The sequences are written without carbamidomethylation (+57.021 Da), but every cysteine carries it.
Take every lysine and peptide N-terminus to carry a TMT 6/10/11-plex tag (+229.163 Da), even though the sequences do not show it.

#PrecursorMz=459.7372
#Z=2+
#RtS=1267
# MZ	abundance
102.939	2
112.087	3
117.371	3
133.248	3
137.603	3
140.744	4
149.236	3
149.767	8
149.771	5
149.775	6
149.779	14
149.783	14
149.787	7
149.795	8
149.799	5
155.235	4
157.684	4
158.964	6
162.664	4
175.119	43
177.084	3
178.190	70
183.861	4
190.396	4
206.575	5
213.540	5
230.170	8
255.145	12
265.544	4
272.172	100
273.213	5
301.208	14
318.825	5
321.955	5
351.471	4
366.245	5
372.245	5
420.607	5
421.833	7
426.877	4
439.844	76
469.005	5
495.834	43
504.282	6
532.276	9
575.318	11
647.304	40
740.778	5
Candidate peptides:
* GMGGDPR (confidence 0.85)
Modifications: only the fixed ones | Formula: C34[13C]4H64N11[15N]O12S | Monoisotopic mass: 917.4592 Da | Mass error: +0.7 ppm | Explained intensity: 36% | Backbone bonds with an ion: 3 of 6 | From protein: Proline-rich protein 35 (PRR35, P0CG20) | Organism: Homo sapiens | Observed mass: 917.460 Da
Peak labels:
y1	175.119
y2	272.172
b4	532.276
b5	647.304
y2-17	255.145
a4	504.282
imm R-17	112.087
intact tag	230.170

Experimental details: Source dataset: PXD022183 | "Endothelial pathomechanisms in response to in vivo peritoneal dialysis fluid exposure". Species: Homo sapiens. The protease used was trypsin. Recorded with HCD fragmentation (instrument: Q Exactive).